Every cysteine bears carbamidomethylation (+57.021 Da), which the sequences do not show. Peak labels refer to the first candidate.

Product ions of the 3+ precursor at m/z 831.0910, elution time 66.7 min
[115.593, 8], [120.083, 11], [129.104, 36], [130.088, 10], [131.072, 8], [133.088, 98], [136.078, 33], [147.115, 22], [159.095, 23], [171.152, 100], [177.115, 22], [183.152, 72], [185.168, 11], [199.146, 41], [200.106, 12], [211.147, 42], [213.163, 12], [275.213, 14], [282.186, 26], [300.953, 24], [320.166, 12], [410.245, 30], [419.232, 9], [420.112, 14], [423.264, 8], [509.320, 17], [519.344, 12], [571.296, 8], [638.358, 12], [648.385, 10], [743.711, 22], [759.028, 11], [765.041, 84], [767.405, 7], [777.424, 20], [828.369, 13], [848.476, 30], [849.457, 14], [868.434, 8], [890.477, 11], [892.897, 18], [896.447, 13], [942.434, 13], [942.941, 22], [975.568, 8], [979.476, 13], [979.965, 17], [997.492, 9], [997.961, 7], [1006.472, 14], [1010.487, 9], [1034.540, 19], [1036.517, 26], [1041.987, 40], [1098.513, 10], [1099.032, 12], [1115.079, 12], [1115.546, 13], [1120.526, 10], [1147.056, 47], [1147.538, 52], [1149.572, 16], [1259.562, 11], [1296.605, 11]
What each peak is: 171.15 a2; 765.04 y19+++; 1147.06 y19++; 199.15 b2; 1041.99 y17++; 129.10 y1-H2O; 848.48 y7; 410.25 internal PLAQ; 282.19 internal PLA; 159.10 Imm-W; 147.12 y1; 942.94 y15++ 13C; 777.42 y6; 1034.54 y8; 892.90 y14++; 1149.57 y9; 275.21 y2; 1006.47 y16++; 828.37 y13++; 942.43 y15++; 519.34 y4; 638.36 internal PLAQVE; 1296.61 y10; 130.09 y1-NH3; 648.39 y5; 1098.51 y18++; 997.96 y16-NH3++
Likeliest peptide: VVPLAQVEEETM[Oxidation]DWAEEMLKK (almost certain, 99%)
Modifications: oxidation on M12
Theoretical neutral mass: 2490.2022 Da
Matched intensity: 50%
Bonds covered: 16 of 20
Protein: 1,4-dihydroxy-2-naphthoyl-CoA synthase (menB, A0A1D2LP08)
Position in protein: 192-212
Observed mass: 2490.251 Da
Order taken from the database: E9-T11, M18-L19

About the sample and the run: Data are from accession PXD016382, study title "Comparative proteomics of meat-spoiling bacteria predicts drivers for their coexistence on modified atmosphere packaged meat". Conditions of this sample: material: bacterial cells; medium: meat simulation medium; time: exponential growth phase. Proteolysis was carried out with trypsin. Peptides were fragmented with HCD and the spectra were recorded on Q Exactive HF-X.